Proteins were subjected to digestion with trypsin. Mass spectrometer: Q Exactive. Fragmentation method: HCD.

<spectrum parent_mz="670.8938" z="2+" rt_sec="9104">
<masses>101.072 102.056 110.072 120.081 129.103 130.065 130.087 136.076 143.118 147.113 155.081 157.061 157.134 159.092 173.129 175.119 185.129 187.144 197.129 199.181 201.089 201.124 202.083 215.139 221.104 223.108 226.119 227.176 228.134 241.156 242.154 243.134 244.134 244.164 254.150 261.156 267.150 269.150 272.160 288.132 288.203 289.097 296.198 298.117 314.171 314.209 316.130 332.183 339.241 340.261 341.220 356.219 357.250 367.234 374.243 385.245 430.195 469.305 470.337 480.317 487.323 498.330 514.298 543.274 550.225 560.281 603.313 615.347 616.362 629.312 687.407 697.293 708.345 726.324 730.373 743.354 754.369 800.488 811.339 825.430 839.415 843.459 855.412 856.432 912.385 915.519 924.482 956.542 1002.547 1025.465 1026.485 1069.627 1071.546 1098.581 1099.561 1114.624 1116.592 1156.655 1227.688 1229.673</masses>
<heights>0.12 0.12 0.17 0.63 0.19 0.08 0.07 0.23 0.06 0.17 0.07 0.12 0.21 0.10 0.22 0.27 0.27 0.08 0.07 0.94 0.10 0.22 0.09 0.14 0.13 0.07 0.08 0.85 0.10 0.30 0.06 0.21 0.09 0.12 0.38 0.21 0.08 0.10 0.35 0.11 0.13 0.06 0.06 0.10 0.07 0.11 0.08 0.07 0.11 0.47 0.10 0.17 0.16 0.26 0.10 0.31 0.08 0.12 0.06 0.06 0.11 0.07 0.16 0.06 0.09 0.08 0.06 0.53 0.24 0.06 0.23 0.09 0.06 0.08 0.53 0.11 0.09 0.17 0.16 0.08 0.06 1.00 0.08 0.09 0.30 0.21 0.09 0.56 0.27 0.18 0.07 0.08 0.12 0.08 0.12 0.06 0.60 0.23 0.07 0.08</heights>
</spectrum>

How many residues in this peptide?
Length: 12 residues.

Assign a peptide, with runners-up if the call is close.
IASLILN(deam)TPELR (confidence 0.99)

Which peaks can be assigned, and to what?
102.056 immonium E; 157.134 a2; 175.119 y1; 185.129 b2; 244.164 a3; 254.150 b3-H2O; 272.160 b3; 288.203 y2; 296.198 SLI-H2O internal; 314.209 SLI internal; 340.261 LIL internal; 357.250 a4; 367.234 b4-H2O; 385.245 b4; 470.337 a5; 480.317 b5-H2O; 498.330 b5; 514.298 y4; 615.347 y5; 730.373 y6; 843.459 y7; 956.542 y8; 1069.627 y9; 1156.655 y10; 1227.688 y11